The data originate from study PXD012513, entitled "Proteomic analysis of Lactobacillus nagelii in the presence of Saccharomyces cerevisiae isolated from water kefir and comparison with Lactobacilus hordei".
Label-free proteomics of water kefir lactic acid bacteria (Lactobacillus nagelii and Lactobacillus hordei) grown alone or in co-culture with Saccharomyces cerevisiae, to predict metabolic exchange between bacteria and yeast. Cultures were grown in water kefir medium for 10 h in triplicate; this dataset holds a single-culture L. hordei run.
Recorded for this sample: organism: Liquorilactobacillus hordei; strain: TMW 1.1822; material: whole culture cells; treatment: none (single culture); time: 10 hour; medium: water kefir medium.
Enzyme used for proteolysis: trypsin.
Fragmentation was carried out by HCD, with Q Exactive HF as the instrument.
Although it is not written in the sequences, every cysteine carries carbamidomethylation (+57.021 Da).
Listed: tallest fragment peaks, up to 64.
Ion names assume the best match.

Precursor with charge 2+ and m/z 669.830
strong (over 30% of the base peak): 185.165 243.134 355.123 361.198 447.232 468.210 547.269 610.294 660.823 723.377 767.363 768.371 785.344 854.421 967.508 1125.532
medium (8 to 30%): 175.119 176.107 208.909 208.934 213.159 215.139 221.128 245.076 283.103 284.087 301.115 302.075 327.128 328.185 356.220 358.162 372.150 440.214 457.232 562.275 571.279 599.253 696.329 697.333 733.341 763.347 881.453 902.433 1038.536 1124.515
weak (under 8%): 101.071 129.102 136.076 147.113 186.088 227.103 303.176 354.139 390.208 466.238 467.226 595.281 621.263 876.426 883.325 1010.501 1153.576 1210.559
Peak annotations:
mz,ion
101.07,a1
136.08,imm Y
175.12,y1
186.09,b2
283.10,b3-H2O
284.09,b3-NH3
301.12,b3
303.18,y2
354.14,b4-H2O
355.12,b4-NH3
372.15,b4
390.21,y3
447.23,y4
467.23,b5-H2O
468.21,b5-NH3
599.25,b6-NH3
610.29,y5
660.82,prec-H2O++
723.38,y6
854.42,y7
967.51,y8
1038.54,y9
1153.58,y10
Sequence: QGDALMIYGSQR
Confidence in the match: 0.99
Elemental formula: C56H91N17O19S
Matched intensity: 44%
Cleavages seen: 10 of 11
From protein: Conjugal transfer protein (BSQ49_12230, A0A3Q8CN13)
Location: 596-607
Species: Liquorilactobacillus hordei
Measured neutral mass: 1337.645 Da
Residues the ladder does not order: Q1-G2